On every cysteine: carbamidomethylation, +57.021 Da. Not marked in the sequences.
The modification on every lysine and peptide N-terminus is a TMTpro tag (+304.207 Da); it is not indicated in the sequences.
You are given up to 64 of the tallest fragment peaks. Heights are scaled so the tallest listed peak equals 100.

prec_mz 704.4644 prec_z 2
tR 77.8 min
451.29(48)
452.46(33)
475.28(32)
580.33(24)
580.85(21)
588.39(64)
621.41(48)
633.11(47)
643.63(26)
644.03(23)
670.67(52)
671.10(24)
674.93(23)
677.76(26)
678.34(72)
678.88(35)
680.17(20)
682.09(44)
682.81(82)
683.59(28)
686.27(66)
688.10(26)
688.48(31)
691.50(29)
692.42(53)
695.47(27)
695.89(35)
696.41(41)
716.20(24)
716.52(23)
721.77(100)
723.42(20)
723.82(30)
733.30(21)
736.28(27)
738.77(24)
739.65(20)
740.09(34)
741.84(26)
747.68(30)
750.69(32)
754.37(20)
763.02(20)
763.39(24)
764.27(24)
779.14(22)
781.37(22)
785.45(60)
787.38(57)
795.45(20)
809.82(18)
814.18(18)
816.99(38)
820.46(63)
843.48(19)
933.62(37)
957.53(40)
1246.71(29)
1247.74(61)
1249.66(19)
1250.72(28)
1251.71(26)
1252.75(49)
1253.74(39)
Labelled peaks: y1 at 451.29; y3 at 621.41; y4 at 692.42; y5 at 763.39; y6 at 820.46; y7 at 933.62; b2 at 475.28; b3 at 588.39; b5 at 716.52; b6 at 787.38; b8 at 957.53; prec-H2O²⁺ at 695.47
Ranking:
* GILGAAGLK, probability 0.99
Theoretical neutral mass: 1406.9106 Da; Error: +2.6 ppm; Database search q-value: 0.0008; Measured neutral mass: 1406.914 Da; Stretches of unproven order: G1-I2, G7-L8

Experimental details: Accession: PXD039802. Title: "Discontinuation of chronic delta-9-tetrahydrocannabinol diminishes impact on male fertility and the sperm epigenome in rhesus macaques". Sample origin: Macaca mulatta. Sample details: run type: fraction series; material: seminal fluid; mixed conditions: pre-THC, moderate THC, heavy THC and post-discontinuation samples plus pooled reference. Digest: trypsin. Acquisition instrument: Orbitrap Fusion. Fragment m/z values are accurate only to about 0.5.